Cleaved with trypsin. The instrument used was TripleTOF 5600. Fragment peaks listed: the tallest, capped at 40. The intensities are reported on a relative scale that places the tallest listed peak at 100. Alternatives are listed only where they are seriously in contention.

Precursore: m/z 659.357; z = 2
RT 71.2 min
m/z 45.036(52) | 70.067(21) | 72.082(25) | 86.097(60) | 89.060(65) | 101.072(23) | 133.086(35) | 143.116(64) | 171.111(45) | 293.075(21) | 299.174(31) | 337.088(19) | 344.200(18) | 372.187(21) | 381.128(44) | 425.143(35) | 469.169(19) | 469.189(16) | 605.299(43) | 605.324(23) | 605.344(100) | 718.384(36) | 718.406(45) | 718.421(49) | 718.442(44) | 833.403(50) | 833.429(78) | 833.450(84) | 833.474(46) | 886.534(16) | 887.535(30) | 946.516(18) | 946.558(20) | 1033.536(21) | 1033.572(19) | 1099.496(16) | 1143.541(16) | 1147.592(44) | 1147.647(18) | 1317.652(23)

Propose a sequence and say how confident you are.
AVNSLDLPFVSR
ID confidence: 0.99
Could also be: none

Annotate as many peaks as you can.
y5 (605.344), y6 (718.421), y7 (833.450), y8 (946.516), y9 (1033.572), y10 (1147.592), b2 (171.111), b4 (372.187), y3-NH3 (344.200), a2 (143.116), imm(P) (70.067), imm(V) (72.082), imm(L/I) (86.097)

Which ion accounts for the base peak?
The ion at m/z 605.344 is y5, corresponding to the last 5 residues (PFVSR), charge 1+.

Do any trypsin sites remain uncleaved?
None present.

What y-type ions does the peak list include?
y5, y6, y7, y8, y9 and y10.